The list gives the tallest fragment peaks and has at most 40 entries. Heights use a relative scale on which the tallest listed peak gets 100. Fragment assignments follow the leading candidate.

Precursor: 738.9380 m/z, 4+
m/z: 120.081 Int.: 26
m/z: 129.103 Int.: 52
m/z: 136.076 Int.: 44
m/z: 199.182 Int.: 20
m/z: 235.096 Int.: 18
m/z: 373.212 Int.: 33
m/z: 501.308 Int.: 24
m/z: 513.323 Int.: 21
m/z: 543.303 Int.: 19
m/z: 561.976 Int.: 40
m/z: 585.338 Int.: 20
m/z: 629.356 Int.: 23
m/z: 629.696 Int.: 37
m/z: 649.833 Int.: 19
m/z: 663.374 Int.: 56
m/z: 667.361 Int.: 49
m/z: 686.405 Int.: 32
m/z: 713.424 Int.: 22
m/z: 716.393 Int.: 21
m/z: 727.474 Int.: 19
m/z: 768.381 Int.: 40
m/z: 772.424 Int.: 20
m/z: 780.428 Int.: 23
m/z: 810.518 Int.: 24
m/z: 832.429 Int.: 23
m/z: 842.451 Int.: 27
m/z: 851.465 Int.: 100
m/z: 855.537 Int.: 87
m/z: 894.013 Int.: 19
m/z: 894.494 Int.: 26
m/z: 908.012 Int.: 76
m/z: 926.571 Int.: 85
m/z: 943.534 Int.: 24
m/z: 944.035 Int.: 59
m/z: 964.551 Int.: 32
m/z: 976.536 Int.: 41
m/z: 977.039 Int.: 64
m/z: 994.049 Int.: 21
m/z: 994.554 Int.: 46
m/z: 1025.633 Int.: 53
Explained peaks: 851.465 b16++, 855.537 y8, 926.571 y9, 908.012 b17++, 1025.633 y10, 129.103 y1-H2O, 667.361 b12++, 136.076 imm(Y), 373.212 y3, 964.551 b18++, 842.451 b16-H2O++, 810.518 y16++, 501.308 y4, 713.424 b6, 513.323 y10++, 585.338 b5, 772.424 b14++, 727.474 y6
Peptide call: RSLLDKALYASDPLTGLIVAGALIKPEK, probability 90%
Mods: none; Formula: C135H230N34O39; Theoretical neutral mass: 2951.7059 Da; Measured neutral mass: 2951.723 Da; Residues whose order the peaks leave open: R1-D5, A7-D12, P13-L14, T15-G16, G21-A22, P26-K28

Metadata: Biological source: Desulfofundulus sp. TPOSR. Experimental condition: strain: TPOSR (DSM 110707); genome: GCF_011393055.1; material: cells; treatment: lactate (20 mM) as electron donor; time: mid-exponential phase. Cleaved with trypsin. MS2 spectra: HCD, acquired on Orbitrap Exploris 480.